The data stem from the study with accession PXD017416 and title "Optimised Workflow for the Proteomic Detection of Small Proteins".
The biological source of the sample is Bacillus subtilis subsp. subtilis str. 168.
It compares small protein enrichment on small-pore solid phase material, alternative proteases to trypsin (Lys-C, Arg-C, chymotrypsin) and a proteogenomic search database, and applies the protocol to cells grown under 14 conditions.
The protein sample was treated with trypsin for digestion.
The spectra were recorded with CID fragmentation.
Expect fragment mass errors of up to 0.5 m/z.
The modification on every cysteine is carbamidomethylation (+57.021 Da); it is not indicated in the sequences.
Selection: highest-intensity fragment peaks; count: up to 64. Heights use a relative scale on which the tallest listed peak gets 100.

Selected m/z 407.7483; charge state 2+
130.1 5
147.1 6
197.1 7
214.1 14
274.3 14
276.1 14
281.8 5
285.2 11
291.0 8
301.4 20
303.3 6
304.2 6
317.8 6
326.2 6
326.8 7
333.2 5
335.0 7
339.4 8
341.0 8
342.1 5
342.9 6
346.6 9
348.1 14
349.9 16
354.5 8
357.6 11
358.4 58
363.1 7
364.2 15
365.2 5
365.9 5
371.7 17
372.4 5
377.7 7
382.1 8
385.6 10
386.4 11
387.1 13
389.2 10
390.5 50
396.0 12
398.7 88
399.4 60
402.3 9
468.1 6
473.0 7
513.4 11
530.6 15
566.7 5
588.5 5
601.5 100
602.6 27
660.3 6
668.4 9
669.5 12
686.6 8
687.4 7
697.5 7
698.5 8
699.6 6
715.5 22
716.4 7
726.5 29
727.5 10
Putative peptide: VNAQVRK
Probability: 0.99
Other contenders: none found
Monoisotopic mass: 813.4821 Da | Precursor mass error: -0.0 ppm | Matched intensity: 44% | Bonds covered: 6 of 6 | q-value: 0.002 | Protein: Pyridoxal 5'-phosphate synthase subunit PdxS (pdxS, P37527) | Position in protein: 167-173 | Measured neutral mass: 813.482 Da
Fragment annotation:
130.1 5 y1-NH3+
147.1 6 y1+
197.1 7 b2-NH3+
214.1 14 b2+
274.3 14 ?
276.1 14 ?
281.8 5 ?
285.2 11 b3+
291.0 8 ?
301.4 20 y5++
303.3 6 y2+
304.2 6 ?
317.8 6 ?
326.2 6 ?
326.8 7 ?
333.2 5 ?
335.0 7 ?
339.4 8 ?
341.0 8 ?
342.1 5 ?
342.9 6 ?
346.6 9 ?
348.1 14 ?
349.9 16 ?
354.5 8 ?
357.6 11 ?
358.4 58 y6++
363.1 7 ?
364.2 15 ?
365.2 5 ?
365.9 5 ?
371.7 17 ?
372.4 5 ?
377.7 7 ?
382.1 8 ?
385.6 10 ?
386.4 11 ?
387.1 13 ?
389.2 10 ?
390.5 50 ?
396.0 12 ?
398.7 88 precursor-H2O++
399.4 60 ?
402.3 9 y3+
468.1 6 ?
473.0 7 ?
513.4 11 y4-NH3+
530.6 15 ?
566.7 5 ?
588.5 5 ?
601.5 100 y5+
602.6 27 y5+ isotope
660.3 6 ?
668.4 9 b6+
669.5 12 ?
686.6 8 ?
687.4 7 ?
697.5 7 ?
698.5 8 y6-NH3+
699.6 6 ?
715.5 22 y6+
716.4 7 y6+ isotope
726.5 29 ?
727.5 10 ?